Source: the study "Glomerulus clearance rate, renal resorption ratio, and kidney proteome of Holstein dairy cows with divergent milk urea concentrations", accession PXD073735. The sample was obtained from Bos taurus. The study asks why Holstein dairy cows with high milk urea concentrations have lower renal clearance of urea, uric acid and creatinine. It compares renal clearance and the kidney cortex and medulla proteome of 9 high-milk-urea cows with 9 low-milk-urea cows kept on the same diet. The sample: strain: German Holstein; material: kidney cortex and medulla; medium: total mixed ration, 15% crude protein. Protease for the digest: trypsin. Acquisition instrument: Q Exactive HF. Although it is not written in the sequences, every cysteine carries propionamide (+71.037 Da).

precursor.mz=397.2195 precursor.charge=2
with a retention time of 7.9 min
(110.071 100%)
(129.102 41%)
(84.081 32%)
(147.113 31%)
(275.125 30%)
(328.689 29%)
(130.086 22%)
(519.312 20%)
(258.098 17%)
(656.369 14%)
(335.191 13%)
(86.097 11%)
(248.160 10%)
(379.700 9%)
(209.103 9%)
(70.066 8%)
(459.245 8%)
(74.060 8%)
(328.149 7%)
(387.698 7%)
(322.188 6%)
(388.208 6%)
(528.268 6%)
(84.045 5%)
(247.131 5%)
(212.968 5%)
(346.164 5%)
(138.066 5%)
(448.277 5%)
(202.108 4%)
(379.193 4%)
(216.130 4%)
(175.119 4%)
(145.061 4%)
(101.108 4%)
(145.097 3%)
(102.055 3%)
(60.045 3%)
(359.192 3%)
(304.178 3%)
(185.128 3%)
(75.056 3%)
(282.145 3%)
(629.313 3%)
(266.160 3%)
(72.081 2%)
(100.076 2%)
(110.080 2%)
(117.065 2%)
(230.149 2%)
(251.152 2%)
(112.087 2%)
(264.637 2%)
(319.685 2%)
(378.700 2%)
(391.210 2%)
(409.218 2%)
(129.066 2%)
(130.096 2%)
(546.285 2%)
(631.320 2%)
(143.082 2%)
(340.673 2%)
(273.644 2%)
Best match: HHAISTK
How sure: very high
Modified residues: none
Formula: C34H56N12O10
Monoisotopic mass: 792.4242 Da
Matched intensity: 79%
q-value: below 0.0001
Species: Bos taurus
Order not fixed by the main ion series: none
Peak annotations:
mz,ion
147.113,y1
248.160,y2
335.191,y3
448.277,y4
519.312,y5
656.369,y6
328.689,y6^2
275.125,b2
346.164,b3
459.245,b4
546.285,b5
273.644,b5^2
129.102,y1-18
130.086,y1-17
230.149,y2-18
216.130,y4-17^2
251.152,y5-18^2
319.685,y6-18^2
328.149,b3-18
528.268,b5-18
264.637,b5-18^2
629.313,b6-18
247.131,a2
388.208,precursor-18^2
185.128,int(AI)
209.103,int(HA)
322.188,int(HAI)
409.218,int(HAIS)
60.045,immonium S
74.060,immonium T
84.081,immonium K-17
86.097,immonium L/I
101.108,immonium K
110.071,immonium H